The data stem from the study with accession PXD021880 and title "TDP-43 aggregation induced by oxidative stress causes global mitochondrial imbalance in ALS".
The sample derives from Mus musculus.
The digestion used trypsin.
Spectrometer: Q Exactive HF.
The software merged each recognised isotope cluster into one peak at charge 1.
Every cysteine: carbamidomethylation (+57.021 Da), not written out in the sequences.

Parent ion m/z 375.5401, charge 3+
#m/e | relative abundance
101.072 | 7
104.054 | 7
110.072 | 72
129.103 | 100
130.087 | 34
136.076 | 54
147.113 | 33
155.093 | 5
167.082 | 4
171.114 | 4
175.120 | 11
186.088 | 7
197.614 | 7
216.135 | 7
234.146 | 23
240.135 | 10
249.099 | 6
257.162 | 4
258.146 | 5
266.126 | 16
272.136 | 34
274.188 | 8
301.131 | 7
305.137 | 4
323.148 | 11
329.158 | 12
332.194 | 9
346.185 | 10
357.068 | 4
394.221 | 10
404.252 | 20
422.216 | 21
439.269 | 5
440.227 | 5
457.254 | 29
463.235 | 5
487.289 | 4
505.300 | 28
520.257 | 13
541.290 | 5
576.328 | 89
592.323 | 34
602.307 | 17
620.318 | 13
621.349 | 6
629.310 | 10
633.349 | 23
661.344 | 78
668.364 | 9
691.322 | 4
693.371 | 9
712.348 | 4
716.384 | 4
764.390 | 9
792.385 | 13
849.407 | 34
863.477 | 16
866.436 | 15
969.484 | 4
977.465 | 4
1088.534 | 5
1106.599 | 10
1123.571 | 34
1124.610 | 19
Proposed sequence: RN(+0.98)GKYTGLSK [secure]
Precursor neutral mass: 1123.598 Da
Marked peaks: 147.113 y1 | 234.146 y2 | 404.252 y4 | 505.300 y5 | 668.364 y6 | 272.136 b2 | 329.158 b3 | 457.254 b4 | 620.318 b5 | 129.103 y1-H2O | 130.087 y1-NH3 | 216.135 y2-H2O | 487.289 y5-H2O | 440.227 b4-NH3 | 602.307 b5-H2O | 592.323 a5 | 1124.610 precursor | 240.135 GLS-H2O internal | 258.146 GLS internal | 136.076 imm Y